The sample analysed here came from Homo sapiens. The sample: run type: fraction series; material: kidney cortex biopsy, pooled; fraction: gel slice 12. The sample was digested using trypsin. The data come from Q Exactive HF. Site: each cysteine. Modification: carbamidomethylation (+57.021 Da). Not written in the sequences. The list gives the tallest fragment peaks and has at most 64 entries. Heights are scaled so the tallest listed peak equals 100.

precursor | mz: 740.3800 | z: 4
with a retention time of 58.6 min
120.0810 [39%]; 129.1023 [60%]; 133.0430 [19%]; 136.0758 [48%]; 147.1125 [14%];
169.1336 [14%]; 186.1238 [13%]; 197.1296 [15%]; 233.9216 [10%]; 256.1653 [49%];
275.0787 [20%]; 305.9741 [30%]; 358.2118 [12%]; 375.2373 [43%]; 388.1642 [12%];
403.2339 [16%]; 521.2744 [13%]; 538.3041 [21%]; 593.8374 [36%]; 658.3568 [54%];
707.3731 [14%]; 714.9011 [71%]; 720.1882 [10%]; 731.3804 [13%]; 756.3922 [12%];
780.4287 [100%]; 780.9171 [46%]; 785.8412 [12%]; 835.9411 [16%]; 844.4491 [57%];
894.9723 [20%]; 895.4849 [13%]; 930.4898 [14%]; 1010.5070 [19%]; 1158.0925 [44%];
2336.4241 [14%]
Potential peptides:
  CNLAGKPVVCATQMLESMITKPRPTR 90%
Mods: only the fixed ones
Theoretical neutral mass: 2957.5071 Da
Precursor error: -5.5 ppm
Share of listed intensity explained: 53%
Backbone bonds with an ion: 11 of 25
Organism: Homo sapiens
Neutral mass: 2957.491 Da
Residues whose order the peaks leave open: C1-N2, A4-K6, P7-V9, S17-R26
Fragment matches: a1 = 133.0430 | int. PV-CO = 169.1336 | int. GK = 186.1238 | int. PV = 197.1296 | b2 = 275.0787 | b3 = 388.1642 | y10^2 = 593.8374 | y11^2 = 658.3568 | y12^2 = 714.9011 | y13^2 = 780.4287 | y14-NH3^2 = 835.9411 | y14^2 = 844.4491 | y15^2 = 894.9723 | y24^3 = 895.4849 | y16^2 = 930.4898 | y17^2 = 1010.5070 | y20^2 = 1158.0925